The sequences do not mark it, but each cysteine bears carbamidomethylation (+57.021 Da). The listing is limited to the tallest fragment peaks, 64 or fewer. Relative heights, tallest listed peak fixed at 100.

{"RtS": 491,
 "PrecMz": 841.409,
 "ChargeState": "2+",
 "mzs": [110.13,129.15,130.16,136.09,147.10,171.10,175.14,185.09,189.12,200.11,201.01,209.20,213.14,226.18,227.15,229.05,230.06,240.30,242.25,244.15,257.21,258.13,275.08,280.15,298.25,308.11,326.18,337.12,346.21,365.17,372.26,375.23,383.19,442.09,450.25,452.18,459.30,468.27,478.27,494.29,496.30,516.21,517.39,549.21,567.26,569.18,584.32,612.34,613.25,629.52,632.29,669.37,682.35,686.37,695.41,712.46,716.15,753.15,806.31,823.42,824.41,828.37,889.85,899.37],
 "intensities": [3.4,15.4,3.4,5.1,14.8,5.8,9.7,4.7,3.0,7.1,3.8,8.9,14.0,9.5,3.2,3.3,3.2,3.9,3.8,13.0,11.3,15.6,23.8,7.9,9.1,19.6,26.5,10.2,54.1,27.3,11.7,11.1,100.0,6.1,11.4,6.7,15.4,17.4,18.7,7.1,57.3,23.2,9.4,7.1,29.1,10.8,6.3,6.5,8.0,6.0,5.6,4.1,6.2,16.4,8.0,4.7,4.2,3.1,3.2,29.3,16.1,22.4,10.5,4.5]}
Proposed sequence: DKMFSSSAPVDQEIK
ID confidence: very strong
PTMs: none
Molecular formula: C72H116N18O26S
Monoisotopic mass: 1680.8029 Da
Observed mass: 1680.803 Da
Residues whose order the peaks leave open: D1-K2, F4-S7, P9-V10, D11-I14
Fragment matches: 383.19 [b7-H2O++]; 828.37 [y7]; 129.15 [y1-H2O]; 147.10 [y1]; 244.15 [b2]; 372.26 [y3-NH3]; 450.25 [y8++]; 375.23 [b3]; 226.18 [b2-H2O]; 494.29 [a4]; 632.29 [y5]; 899.37 [y8]; 242.25 [y2-H2O]

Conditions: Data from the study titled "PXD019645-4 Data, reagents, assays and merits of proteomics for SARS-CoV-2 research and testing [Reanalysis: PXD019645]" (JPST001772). The digesting enzyme was trypsin. Mass spectrometer used: Orbitrap Fusion Lumos. Fragment tolerance: 0.5 m/z.